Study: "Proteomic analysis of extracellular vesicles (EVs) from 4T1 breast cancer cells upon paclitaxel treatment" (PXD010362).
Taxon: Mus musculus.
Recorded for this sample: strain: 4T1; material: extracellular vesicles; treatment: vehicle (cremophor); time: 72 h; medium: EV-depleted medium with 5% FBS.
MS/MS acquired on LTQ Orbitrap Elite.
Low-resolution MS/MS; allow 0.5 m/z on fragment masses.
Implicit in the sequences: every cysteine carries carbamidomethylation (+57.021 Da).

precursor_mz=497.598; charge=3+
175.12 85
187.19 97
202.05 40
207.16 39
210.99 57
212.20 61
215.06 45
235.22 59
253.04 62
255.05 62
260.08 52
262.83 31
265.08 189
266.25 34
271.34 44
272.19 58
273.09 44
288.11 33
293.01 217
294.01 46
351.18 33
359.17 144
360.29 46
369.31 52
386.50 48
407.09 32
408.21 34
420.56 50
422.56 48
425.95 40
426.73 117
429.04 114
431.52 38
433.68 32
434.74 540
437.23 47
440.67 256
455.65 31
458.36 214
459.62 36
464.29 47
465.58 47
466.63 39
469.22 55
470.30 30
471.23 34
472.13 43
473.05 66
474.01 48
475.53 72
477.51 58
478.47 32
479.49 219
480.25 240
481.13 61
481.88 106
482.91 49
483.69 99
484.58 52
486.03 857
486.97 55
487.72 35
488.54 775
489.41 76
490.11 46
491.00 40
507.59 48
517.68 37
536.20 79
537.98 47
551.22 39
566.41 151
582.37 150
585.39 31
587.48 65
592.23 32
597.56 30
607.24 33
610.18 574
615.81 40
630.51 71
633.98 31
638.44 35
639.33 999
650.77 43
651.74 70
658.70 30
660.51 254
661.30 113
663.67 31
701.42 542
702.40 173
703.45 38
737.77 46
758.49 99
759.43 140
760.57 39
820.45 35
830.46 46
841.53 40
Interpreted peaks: 759.43 = y7 | 660.51 = y12++ | 440.67 = y12+++ | 486.03 = b4 | 293.01 = b5++ +V | 486.97 = b4 13C | 760.57 = y7 13C
First choice: [Acetyl]-EKGEVM[Oxidation]LETVVAK 75%